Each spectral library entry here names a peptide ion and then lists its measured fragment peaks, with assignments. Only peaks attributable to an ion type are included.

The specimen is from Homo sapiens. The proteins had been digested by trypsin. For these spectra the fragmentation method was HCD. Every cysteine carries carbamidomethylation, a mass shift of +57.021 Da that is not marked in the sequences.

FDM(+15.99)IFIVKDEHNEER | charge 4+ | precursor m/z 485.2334
<peaks>
102.056 5 <imm(E)>
110.072 15 <imm(H)>
120.081 100 <imm(F)>
175.120 9 <y(1)+>
235.108 6 <a(2)+>
304.163 6 <y(2)+>
398.175 5 <y(6)-H2O++>
410.139 6 <b(3)+>
528.740 9 <y(8)++>
547.250 7 <y(4)+>
578.274 9 <y(9)++>
597.619 5 <y(14)+++>
634.819 11 <y(10)++>
708.352 14 <y(11)++>
764.896 5 <y(12)++>
928.380 6 <y(7)+>
1056.477 5 <y(8)+>
</peaks>
Conf.: firm, 99%

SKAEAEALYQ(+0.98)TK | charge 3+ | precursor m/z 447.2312
<peaks>
102.056 43 <imm(E)>
129.103 43 <y(1)-H2O+>
130.087 10 <y(1)-NH3+>
136.076 66 <imm(Y)>
147.114 22 <y(1)+>
157.134 19 <AL-CO internal>
173.093 9 <AE-CO internal>
185.130 8 <AL internal>
198.125 4 <b(2)-H2O+>
201.088 26 <AE internal>
216.135 15 <b(2)+>
230.151 15 <y(2)-H2O+>
248.162 86 <y(2)+>
249.162 16 <LY-CO internal>
265.120 11 <YQ(+0.98)-CO internal>
269.162 9 <b(3)-H2O+>
270.638 5 <y(4)++>
272.126 13 <AEA internal>
277.156 8 <LY internal>
287.173 8 <b(3)+>
293.115 17 <YQ(+0.98) internal>
308.652 8 <b(6)++>
359.194 38 <y(3)-H2O+>
377.205 21 <y(3)+>
394.163 6 <YQ(+0.98)T internal>
398.205 9 <b(4)-H2O+>
400.221 4 <KAEA internal>
401.169 10 <AEAE internal>
416.216 17 <b(4)+>
459.258 5 <a(5)+>
469.243 12 <b(5)-H2O+>
487.254 30 <b(5)+>
522.259 6 <y(4)-H2O+>
540.269 100 <y(4)+>
598.287 13 <b(6)-H2O+>
616.297 32 <b(6)+>
653.354 36 <y(5)+>
659.339 4 <a(7)+>
669.324 14 <b(7)-H2O+>
687.335 38 <b(7)+>
724.392 28 <y(6)+>
800.419 5 <b(8)+>
835.427 5 <y(7)-H2O+>
</peaks>
Conf.: firm, 99%

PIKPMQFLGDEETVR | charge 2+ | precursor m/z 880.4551
<peaks>
175.119 8 <y(1)+>
183.149 38 <a(2)+>
211.145 18 <b(2)+>
339.240 5 <b(3)+>
357.160 7 <PMQ internal>
375.236 4 <y(3)+>
504.227 4 <PMQF internal>
504.278 10 <y(4)+>
633.322 20 <y(5)+>
711.344 4 <y(12)++>
711.847 4 <y(12)++ isotope>
775.388 13 <y(13)++>
805.369 14 <y(7)+>
918.458 12 <y(8)+>
1065.525 18 <y(9)+>
1193.586 12 <y(10)+>
1324.629 9 <y(11)+>
1421.674 100 <y(12)+>
</peaks>
Conf.: firm, 99%